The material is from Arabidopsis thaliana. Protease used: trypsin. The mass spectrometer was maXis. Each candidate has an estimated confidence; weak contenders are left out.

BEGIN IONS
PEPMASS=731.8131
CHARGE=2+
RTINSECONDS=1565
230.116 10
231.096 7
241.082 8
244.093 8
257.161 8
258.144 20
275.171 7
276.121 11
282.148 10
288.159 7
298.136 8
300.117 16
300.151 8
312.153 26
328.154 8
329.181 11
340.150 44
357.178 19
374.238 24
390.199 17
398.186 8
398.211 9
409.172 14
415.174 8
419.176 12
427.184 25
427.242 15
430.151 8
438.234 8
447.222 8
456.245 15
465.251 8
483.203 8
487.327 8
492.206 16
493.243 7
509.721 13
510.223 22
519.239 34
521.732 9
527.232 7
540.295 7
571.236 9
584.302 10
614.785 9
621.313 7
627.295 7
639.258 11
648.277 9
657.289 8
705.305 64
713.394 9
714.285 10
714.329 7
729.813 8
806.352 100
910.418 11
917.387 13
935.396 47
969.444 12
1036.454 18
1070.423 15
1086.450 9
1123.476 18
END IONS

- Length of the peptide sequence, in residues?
  13 residues.

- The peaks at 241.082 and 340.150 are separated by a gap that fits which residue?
  Delta = 99.068; match: valine (V) (residue mass 99.068).

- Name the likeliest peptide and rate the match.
  - [Gln->pyro-Glu]-QEVSTETGEENEK - very high

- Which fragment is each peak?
  231.096 -> int TE, 241.082 -> b(2), 244.093 -> int EN, 258.144 -> y(2)-H2O, 312.153 -> a(3), 340.150 -> b(3), 390.199 -> y(3), 409.172 -> b(4)-H2O, 419.176 -> int STET, 427.184 -> b(4), 509.721 -> y(9)-H2O^2, 510.223 -> b(5)-H2O, 519.239 -> y(4), 639.258 -> b(6)-H2O, 648.277 -> y(5), 705.305 -> y(6), 806.352 -> y(7), 917.387 -> y(8)-H2O, 935.396 -> y(8), 1123.476 -> y(10)

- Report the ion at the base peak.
  The ion y(7) accounts for m/z 806.352: the last 7 residues (TGEENEK), charge 1+.

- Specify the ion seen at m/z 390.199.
  At m/z 390.199 the ion is y(3), which denotes the last 3 residues (NEK), charge 1+.

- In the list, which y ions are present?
  y3, y4, y5, y6, y7, y8 and y10.